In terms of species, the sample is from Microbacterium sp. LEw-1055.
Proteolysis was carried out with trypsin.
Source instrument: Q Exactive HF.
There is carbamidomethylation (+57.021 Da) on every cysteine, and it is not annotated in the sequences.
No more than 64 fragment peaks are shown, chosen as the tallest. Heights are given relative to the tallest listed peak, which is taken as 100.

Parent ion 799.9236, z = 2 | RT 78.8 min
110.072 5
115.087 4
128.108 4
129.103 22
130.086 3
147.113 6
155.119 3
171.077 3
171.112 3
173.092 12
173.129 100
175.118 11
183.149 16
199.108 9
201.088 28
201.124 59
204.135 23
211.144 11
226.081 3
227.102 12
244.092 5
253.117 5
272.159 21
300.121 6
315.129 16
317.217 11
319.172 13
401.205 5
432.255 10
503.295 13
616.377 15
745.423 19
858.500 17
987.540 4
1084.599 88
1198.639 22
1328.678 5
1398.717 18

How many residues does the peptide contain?
Its length is 15 residues.

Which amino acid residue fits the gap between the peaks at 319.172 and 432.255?
The step is 113.083; leucine or isoleucine (L/I) has residue mass 113.084 and matches it.

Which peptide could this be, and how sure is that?
TVAENPELELALGSR
Reliability: very high, 99%

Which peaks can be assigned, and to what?
171.112: VA internal | 173.092: AE-28 internal | 173.129: a2 | 175.118: y1 | 199.108: PE-28 internal | 201.088: AE internal | 201.124: b2 | 226.081: EN-18 internal | 227.102: PE internal | 244.092: EN internal | 272.159: b3 | 315.129: AEN internal | 319.172: y3 | 401.205: b4 | 432.255: y4 | 503.295: y5 | 616.377: y6 | 745.423: y7 | 858.500: y8 | 987.540: y9 | 1084.599: y10 | 1198.639: y11 | 1398.717: y13

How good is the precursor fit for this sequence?
The expected m/z is 799.9229, making the error +0.9 ppm.

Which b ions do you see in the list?
b2, b3 and b4.